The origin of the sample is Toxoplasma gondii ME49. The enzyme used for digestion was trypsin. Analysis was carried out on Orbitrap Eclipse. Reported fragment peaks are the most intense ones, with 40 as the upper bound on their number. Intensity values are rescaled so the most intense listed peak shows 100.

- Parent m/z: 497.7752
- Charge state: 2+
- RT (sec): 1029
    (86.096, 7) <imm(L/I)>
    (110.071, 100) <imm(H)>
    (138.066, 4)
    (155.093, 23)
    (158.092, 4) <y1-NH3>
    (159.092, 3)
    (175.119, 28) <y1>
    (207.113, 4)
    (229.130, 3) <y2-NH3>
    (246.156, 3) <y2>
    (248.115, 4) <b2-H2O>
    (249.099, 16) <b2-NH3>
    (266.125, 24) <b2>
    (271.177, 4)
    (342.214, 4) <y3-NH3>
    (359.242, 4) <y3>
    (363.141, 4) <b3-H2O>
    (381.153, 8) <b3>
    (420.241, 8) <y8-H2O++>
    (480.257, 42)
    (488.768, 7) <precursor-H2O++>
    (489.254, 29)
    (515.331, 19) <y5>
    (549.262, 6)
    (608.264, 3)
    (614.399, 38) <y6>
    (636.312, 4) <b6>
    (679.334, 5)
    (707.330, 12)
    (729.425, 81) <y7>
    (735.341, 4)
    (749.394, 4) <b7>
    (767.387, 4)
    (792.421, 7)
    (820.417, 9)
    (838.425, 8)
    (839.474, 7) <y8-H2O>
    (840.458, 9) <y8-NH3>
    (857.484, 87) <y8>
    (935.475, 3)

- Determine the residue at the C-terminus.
  Residue: arginine (R).

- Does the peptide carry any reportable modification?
  No, none to report.

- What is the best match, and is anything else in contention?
  HQDVGVLAR
Match confidence: very strong
Looks chimeric with: RAC[Carbamidomethyl]YGVLR [z=2] - b5 608.264, b6 707.330, y6 767.387, b7 820.417, y7 838.425